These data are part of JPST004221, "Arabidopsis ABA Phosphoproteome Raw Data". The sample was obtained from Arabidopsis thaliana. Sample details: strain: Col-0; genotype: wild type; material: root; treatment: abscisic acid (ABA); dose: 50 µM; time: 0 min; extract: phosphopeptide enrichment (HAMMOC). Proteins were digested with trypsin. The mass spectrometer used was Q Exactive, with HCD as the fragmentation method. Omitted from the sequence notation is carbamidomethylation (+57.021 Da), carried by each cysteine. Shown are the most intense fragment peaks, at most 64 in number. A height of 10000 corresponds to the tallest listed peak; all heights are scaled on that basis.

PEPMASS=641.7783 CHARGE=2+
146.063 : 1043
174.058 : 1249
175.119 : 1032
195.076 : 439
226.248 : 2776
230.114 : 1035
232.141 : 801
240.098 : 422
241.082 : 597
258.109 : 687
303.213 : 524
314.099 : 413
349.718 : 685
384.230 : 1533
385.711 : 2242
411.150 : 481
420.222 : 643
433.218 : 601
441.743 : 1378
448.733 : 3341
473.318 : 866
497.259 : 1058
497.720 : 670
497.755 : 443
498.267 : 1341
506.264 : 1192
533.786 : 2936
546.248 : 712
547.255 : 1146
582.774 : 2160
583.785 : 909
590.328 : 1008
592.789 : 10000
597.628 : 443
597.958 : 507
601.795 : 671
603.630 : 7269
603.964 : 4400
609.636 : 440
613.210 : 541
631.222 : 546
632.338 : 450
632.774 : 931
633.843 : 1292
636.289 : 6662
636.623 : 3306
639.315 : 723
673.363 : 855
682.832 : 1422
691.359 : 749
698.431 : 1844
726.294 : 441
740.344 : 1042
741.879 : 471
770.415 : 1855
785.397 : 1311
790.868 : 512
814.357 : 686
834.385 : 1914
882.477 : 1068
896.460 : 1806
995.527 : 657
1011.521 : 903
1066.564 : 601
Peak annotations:
- 175.119: y1
- 303.213: y2
- 473.318: y4
- 698.431: y6
- 349.718: y6(2+)
- 433.218: y7(2+)
- 174.058: b1
- 384.230: y7-H3PO4(2+)
- 882.477: y8-H3PO4
- 441.743: y8-H3PO4(2+)
- 1011.521: y9-H3PO4
- 506.264: y9-H3PO4(2+)
- 546.248: y9-H2O(2+)
- 146.063: a1
- 592.789: p-H3PO4(2+)
- 632.774: p-H2O(2+)
Candidates, best first:
- (+42.01)-MEDS(+79.97)PQGLKR	99%
Modifications: acetylation on the N-terminus and phosphorylation on S4; Calculated monoisotopic mass: 1281.5425 Da; Intensity explained: 28%; Bonds covered: 6 of 9; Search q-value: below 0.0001; Protein match: Sister-chromatid cohesion protein 3 (SCC3, O82265); Position in protein: 1-10; Taxon: Arabidopsis thaliana; Precursor neutral mass: 1281.542 Da; Order not fixed by the main ion series: E2-D3, P5-Q6, G7-L8